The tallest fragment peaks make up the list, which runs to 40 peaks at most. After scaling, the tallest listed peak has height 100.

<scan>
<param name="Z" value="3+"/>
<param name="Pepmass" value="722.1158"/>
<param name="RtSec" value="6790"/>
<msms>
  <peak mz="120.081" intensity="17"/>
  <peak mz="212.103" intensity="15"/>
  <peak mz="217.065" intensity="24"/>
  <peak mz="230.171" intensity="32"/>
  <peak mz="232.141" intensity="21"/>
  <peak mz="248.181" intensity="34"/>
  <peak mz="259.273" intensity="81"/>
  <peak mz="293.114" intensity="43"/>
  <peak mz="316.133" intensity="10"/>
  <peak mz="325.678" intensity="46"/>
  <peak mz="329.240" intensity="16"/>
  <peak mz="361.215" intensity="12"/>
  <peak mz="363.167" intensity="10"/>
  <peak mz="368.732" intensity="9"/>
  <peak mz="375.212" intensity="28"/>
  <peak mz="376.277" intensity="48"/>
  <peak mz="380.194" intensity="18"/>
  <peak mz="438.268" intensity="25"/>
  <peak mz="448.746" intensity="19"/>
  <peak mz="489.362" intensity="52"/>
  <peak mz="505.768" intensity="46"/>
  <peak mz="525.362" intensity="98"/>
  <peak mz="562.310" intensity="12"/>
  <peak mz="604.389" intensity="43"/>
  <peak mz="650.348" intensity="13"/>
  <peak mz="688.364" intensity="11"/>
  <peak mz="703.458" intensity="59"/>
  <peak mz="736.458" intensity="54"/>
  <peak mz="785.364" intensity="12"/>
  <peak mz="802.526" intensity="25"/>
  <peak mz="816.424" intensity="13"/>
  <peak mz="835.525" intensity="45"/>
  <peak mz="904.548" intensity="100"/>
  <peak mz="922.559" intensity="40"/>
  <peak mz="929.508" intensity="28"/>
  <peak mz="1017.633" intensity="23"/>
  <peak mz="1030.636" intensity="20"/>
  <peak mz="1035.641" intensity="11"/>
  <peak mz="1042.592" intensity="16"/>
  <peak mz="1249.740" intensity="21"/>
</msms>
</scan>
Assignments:
y1 376.277
y2 489.362
y3 604.389
y4 703.458
y5 802.526
y7 1030.636
b1 329.240
b3 525.362
b5 736.458
b6 835.525
b7 922.559
b8 1035.641
b10 1249.740
b7-18 904.548
b8-18 1017.633
PN internal 212.103
whole tag 230.171
Sequences that fit: {"[TMT6plex]-VPVPNVSLVDLVVDLK[TMT6plex]": "99%"}
PTMs: a TMT 6/10/11-plex tag on the N-terminus and a TMT 6/10/11-plex tag on K16 | Calculated mass: 2163.3284 Da | Explained intensity: 56% | Cleavages seen: 13 of 15 | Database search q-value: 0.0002 | Organism: Bacillus subtilis | Residues the ladder does not order: P2-V3, P4-N5

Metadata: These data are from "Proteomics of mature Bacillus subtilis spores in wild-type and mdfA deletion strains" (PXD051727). Material from Bacillus subtilis PY79 was analysed. Conditions of this sample: strain: PY79; material: mature spores; extract: high pH reversed-phase peptide fraction; fraction: 7. Proteins were digested with trypsin. Instrument: Orbitrap Fusion.